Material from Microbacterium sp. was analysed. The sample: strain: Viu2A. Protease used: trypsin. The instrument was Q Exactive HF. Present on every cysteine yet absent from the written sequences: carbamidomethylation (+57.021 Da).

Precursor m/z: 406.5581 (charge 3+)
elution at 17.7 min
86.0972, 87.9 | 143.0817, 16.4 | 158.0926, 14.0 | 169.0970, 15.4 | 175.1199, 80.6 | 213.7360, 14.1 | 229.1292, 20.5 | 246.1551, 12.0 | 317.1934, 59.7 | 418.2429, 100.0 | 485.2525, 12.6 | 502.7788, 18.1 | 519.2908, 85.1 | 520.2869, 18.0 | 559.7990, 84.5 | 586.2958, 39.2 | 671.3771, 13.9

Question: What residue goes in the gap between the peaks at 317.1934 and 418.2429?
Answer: Difference 101.0495, in line with threonine (T) (residue mass 101.0477).

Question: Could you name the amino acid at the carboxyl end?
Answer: Arginine [R].

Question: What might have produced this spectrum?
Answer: VNDRTITTAAR
Reliability: 99%
Alternative assignments: none close

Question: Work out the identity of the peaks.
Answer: 418.2429: y(4) | 86.0972: immonium L/I | 519.2908: y(5) | 559.7990: y(10)^2 | 175.1199: y(1) | 317.1934: y(3) | 586.2958: b(5) | 229.1292: y(2)-NH3 | 502.7788: y(9)^2 | 143.0817: AA internal | 158.0926: y(1)-NH3 | 485.2525: b(4) | 246.1551: y(2)

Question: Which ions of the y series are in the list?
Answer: y1, y2, y3, y4, y5, y9 and y10.

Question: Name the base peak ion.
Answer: m/z 418.2429: y(4), the last 4 residues (TAAR), charge 1+.

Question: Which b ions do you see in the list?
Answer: b4 and b5.